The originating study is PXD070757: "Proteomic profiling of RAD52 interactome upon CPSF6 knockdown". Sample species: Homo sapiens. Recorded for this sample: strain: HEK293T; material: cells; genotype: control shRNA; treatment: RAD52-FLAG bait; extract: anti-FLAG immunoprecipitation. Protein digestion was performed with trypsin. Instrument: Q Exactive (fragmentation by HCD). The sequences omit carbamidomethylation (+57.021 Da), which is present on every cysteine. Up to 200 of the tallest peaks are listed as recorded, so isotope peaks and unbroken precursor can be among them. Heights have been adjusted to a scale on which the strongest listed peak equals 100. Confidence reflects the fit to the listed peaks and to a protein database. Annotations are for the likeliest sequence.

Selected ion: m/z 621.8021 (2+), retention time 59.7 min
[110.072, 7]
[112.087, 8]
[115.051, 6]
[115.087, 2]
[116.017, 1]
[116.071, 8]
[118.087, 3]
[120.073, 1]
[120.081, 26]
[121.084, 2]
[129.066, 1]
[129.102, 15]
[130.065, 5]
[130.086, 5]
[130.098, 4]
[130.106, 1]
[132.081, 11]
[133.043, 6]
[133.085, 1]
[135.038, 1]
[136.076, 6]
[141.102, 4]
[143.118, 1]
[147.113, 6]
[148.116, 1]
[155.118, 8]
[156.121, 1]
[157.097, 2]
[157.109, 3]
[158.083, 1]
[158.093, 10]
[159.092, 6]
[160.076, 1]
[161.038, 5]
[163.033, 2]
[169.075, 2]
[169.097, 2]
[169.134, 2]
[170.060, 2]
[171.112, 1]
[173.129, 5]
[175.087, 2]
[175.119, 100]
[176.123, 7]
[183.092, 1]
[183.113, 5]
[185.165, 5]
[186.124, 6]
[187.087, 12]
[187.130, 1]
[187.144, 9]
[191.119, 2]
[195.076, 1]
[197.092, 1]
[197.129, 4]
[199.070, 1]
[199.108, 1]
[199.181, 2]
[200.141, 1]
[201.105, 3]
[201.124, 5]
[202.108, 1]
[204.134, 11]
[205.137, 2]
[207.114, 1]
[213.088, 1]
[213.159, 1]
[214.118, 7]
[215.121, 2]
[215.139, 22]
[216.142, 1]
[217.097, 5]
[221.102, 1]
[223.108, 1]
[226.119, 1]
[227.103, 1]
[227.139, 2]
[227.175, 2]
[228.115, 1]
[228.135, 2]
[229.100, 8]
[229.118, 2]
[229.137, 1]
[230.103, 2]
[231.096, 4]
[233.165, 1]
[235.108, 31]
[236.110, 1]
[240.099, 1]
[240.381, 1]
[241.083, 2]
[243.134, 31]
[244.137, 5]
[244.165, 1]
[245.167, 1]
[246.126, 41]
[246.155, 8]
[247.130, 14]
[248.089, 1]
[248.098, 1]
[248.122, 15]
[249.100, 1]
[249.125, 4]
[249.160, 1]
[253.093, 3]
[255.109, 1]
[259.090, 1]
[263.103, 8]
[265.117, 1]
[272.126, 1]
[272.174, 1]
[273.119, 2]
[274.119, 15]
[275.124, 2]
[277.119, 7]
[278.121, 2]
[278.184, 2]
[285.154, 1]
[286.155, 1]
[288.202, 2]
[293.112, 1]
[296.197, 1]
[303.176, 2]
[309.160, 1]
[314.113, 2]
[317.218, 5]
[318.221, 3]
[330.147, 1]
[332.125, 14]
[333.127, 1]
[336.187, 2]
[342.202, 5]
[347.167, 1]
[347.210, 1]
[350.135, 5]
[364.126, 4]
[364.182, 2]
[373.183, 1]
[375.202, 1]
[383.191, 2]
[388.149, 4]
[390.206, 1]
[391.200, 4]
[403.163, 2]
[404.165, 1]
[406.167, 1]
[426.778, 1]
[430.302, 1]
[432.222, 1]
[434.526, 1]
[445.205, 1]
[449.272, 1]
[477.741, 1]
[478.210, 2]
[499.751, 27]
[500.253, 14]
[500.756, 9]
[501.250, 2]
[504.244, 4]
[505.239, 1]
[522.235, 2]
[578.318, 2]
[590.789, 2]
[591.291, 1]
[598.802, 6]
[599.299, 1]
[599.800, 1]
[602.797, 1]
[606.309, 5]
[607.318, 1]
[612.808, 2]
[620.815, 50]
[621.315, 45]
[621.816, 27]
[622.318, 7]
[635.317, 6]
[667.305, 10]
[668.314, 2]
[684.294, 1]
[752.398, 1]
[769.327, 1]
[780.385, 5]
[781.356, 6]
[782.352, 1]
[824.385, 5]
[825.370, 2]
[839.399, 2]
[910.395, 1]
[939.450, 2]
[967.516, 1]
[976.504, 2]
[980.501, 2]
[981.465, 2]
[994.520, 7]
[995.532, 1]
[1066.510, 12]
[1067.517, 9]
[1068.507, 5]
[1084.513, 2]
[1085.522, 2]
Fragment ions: immonium R-17 112.087, immonium F 120.081, immonium F 13C 121.084, immonium Y 136.076, y1-18 157.109, y1-17 158.093, y1 175.119, y1 13C 176.123, a2 235.108, a2 13C 236.110, y2 246.155, b2 263.103, b3-18 332.125, b3-18 13C 333.127, b3 350.135, y3 375.202, b4-18 445.205, y4 504.244, parent-18(2+) 612.808, y5 667.305, y5 13C 668.314, y6 780.385, y8 980.501
Leading candidate: DFSLLYEEAR (99%)
Mods: none
Formula: C56H83N13O19
Calculated monoisotopic mass: 1241.5928 Da
Precursor mass error: -2.5 ppm
Intensity explained: 25%
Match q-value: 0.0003
Protein match: BTB/POZ domain-containing protein KCTD15 (KCTD15, Q96SI1)
Protein positions: 130-139
Taxon: Homo sapiens
Stretches of unproven order: D1-F2